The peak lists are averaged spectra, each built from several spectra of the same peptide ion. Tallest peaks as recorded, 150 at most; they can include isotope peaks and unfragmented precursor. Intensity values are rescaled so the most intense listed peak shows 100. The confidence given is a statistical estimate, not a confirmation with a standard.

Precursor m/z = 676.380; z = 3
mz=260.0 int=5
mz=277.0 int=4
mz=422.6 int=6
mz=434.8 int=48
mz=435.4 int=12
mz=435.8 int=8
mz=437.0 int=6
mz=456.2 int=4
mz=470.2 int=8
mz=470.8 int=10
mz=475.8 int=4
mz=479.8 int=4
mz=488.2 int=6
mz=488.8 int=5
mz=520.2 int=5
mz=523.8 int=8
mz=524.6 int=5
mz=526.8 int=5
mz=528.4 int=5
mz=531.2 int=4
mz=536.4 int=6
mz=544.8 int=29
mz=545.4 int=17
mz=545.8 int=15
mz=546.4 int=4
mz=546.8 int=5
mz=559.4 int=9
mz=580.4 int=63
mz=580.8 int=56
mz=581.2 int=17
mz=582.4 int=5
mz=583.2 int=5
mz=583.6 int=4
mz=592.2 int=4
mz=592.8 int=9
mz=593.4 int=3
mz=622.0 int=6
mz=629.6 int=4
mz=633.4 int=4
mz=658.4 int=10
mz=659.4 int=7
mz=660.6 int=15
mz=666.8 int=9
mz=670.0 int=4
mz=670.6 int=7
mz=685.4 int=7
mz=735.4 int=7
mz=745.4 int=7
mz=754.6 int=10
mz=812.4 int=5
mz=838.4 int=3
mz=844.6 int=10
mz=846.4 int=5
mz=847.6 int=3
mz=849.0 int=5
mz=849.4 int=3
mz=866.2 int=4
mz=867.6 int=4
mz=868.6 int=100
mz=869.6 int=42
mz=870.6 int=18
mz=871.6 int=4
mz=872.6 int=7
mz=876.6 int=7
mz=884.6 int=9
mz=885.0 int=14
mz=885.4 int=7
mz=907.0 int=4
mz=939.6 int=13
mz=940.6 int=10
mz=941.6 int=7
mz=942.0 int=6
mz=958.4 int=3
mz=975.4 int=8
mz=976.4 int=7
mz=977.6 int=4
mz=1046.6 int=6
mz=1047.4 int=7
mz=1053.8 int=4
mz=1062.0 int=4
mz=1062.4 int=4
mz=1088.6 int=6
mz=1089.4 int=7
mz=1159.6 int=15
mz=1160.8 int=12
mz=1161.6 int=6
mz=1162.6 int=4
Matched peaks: [(434.8, "y8++"), (520.2, "b4"), (544.8, "b9++"), (559.4, "y5"), (580.4, "b10++"), (592.8, "y11++"), (658.4, "y6"), (685.4, "b12++"), (745.4, "b6"), (754.6, "y14++"), (849.0, "b15++"), (868.6, "y8"), (869.6, "y8 M+1"), (884.6, "b16++"), (939.6, "y9"), (975.4, "b8"), (1088.6, "b9"), (1159.6, "b10")]
Likeliest peptide: IYQDPQVMLAPLVDIALK
Probability correct: 99%
Modifications: none | Formula: C94H155N21O26S | Explained intensity: 44%

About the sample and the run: Taxonomy: Danio rerio. Fragmentation was carried out by CID. Fragment m/z values are accurate only to about 0.5.